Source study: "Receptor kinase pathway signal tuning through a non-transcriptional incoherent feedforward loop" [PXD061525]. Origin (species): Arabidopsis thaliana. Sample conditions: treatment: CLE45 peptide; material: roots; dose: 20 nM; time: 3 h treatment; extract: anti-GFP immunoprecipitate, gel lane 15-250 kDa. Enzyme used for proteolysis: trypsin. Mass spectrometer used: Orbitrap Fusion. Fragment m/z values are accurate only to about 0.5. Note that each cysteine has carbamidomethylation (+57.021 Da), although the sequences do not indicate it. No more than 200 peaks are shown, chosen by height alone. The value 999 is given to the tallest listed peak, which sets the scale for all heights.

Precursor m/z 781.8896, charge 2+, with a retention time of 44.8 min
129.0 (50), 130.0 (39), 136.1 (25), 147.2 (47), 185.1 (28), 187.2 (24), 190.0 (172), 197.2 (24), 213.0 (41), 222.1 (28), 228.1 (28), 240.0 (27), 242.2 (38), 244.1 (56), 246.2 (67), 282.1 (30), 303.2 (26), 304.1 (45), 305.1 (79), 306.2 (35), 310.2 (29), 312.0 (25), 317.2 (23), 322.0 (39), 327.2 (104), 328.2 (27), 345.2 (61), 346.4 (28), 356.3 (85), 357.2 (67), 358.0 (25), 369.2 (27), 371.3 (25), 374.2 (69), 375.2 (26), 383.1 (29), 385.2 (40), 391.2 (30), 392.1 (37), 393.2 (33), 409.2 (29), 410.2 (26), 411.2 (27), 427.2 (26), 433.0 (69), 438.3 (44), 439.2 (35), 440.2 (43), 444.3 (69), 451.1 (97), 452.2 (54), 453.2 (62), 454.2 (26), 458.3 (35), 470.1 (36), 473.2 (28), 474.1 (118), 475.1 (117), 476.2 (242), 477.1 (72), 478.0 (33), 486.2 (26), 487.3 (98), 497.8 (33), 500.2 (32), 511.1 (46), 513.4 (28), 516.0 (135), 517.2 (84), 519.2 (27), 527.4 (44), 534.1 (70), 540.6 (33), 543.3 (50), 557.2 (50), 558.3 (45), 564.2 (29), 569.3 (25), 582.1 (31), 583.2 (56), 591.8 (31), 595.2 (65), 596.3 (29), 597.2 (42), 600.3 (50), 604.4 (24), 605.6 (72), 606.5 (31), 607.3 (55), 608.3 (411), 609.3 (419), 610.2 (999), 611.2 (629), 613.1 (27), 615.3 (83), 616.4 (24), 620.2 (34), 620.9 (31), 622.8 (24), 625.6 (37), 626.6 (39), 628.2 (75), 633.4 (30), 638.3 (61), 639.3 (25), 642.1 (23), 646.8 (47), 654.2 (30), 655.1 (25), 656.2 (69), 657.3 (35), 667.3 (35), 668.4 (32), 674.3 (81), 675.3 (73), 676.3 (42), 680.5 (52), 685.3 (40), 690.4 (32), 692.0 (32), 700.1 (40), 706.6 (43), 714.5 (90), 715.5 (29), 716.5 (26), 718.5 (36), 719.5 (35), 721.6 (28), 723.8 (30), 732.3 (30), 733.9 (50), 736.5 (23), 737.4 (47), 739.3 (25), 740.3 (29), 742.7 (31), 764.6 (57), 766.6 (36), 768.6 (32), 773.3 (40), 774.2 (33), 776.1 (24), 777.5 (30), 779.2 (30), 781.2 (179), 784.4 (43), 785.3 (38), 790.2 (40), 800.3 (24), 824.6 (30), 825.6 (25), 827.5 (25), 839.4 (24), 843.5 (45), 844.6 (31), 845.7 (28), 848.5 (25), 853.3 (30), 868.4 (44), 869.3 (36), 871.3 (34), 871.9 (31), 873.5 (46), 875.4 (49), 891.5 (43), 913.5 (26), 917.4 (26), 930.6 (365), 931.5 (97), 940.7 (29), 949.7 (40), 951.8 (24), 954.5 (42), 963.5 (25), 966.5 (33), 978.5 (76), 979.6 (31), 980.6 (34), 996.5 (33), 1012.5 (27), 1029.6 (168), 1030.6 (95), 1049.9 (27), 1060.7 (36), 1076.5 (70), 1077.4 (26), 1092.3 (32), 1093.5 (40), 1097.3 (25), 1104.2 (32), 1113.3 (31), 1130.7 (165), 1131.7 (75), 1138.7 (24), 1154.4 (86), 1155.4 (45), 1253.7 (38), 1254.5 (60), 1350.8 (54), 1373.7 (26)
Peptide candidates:
1. [Acetyl]-M[Oxidation]DQTVSENLIQVK (0.99)
Mods: acetylation on the N-terminus and oxidation on M1
Formula: C65H111N17O25S
Matched intensity: 17%
Backbone bonds with an ion: 12 of 12
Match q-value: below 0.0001
Annotation:
930.6 y(8)
190.0 b(1)
1029.6 y(9)
1130.7 y(10)
487.3 y(4)
931.5 y(8) 13C
1030.6 y(9) 13C
714.5 y(6)
356.3 y(3)-H2O
615.3 b(5)-H2O
305.1 b(2)
1131.7 y(10) 13C
1076.5 b(9)
374.2 y(3)
246.2 y(2)
600.3 y(5)
147.2 y(1)
843.5 y(7)
844.6 y(7) 13C
715.5 y(6) 13C
1077.4 b(9) 13C
1373.7 y(12)
963.5 b(8)